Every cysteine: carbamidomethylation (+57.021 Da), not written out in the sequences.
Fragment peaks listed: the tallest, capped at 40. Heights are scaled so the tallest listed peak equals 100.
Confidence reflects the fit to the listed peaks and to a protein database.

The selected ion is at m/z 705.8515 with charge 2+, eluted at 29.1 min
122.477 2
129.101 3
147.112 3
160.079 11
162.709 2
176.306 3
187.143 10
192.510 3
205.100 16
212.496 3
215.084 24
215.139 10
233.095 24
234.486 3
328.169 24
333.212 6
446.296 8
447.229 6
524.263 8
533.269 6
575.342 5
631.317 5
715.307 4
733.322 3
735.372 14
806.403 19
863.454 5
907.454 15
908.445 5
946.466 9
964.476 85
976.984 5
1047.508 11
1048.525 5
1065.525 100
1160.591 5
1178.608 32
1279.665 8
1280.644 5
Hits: {"MTITGTACELSVK": "99%"}
Chemical formula: C58H103N15O21S2
Calculated mass: 1409.6894 Da
Mass error: -0.7 ppm
Matched intensity: 89%
Backbone bonds with an ion: 11 of 12
Measured neutral mass: 1409.688 Da
Labelled peaks:
122.477 2 none
129.101 3 y1-H2O
147.112 3 y1
160.079 11 none
162.709 2 none
176.306 3 none
187.143 10 int. TI-CO
192.510 3 none
205.100 16 a2
212.496 3 none
215.084 24 b2-H2O
215.139 10 int. TI
233.095 24 b2
234.486 3 none
328.169 24 b3-H2O
333.212 6 y3
446.296 8 y4
447.229 6 b4
524.263 8 y10-H2O++
533.269 6 y10++
575.342 5 y5
631.317 5 y12-H2O++
715.307 4 none
733.322 3 none
735.372 14 y6
806.403 19 y7
863.454 5 none
907.454 15 y8
908.445 5 none
946.466 9 y9-H2O
964.476 85 y9
976.984 5 none
1047.508 11 y10-H2O
1048.525 5 none
1065.525 100 y10
1160.591 5 y11-H2O
1178.608 32 y11
1279.665 8 y12
1280.644 5 none

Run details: Organism of origin: Ferrimicrobium acidiphilum DSM 19497. Conditions of this sample: strain: DSM 19497; material: cells. Proteins were cut into peptides with trypsin. Setup: Orbitrap Fusion, HCD.